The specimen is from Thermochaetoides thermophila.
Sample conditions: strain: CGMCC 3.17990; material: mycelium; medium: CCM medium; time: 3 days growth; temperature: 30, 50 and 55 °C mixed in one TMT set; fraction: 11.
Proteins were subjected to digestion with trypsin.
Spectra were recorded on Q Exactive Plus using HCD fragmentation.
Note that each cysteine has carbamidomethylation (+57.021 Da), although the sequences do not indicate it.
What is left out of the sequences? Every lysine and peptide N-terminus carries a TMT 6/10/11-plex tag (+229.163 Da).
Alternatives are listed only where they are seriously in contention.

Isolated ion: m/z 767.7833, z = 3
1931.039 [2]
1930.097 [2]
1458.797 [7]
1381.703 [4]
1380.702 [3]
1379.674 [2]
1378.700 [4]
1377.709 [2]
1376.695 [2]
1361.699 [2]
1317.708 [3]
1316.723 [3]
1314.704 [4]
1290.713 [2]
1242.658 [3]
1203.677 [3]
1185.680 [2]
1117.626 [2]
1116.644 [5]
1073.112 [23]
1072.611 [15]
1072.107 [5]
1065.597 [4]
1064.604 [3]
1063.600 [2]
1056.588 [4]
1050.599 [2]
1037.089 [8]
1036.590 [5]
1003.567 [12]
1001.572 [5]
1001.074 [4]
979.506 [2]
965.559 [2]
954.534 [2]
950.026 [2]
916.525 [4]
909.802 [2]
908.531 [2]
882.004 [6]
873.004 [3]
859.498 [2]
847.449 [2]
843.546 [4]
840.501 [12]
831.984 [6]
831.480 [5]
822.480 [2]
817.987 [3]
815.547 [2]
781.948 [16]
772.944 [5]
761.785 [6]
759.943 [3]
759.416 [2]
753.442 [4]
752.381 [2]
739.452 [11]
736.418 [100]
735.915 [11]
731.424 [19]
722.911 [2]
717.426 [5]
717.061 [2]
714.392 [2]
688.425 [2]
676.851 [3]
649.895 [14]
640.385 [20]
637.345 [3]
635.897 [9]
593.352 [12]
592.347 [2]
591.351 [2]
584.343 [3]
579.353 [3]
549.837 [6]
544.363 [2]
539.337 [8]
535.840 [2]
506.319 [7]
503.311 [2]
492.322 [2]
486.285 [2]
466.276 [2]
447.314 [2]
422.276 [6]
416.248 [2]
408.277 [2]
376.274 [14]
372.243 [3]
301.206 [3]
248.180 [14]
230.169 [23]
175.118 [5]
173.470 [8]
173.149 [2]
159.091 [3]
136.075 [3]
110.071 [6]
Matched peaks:
376.274	y1 +K
539.337	y2 +Y
640.385	y3 +T
739.452	y4 +V
840.501	y5 +T
1003.567	y6 +Y
1116.644	y7 +L
1203.677	y8 +S
1290.713	y9 +S
1458.797	y11 +PA
908.531	y12++ +K
1930.097	y13 +N
965.559	y13++
1001.074	y14++ +A
301.206	b1 +A
372.243	b2 +A
486.285	b3 +N
843.546	b4 +K
422.276	b4++
506.319	b6++ +PA
549.837	b7++ +S
593.352	b8++ +S
649.895	b9++ +L
731.424	b10++ +Y
781.948	b11++ +T
831.480	b12++ +V
882.004	b13++ +T
822.480	y5-H2O
637.345	y9-NH3++
584.343	b8-H2O++
722.911	b10-NH3++
772.944	b11-H2O++
873.004	b13-H2O++
954.534	b14-H2O++
815.547	a4
761.785	precursor-H2O+++
136.075	Y immonium
230.169	whole tag
831.984	b12++ 13C
1001.572	y14++ 13C
Top candidate: AANKPASSLYTVTYK (0.99)
Modifications: only the fixed ones
Elemental formula: C97[13C]12H176N21[15N]3O29
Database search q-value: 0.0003
From protein: Putative 60S ribosomal protein (CTHT_0070250, G0SHJ6)
Neutral mass: 2300.328 Da
Order not fixed by the main ion series: P5-A6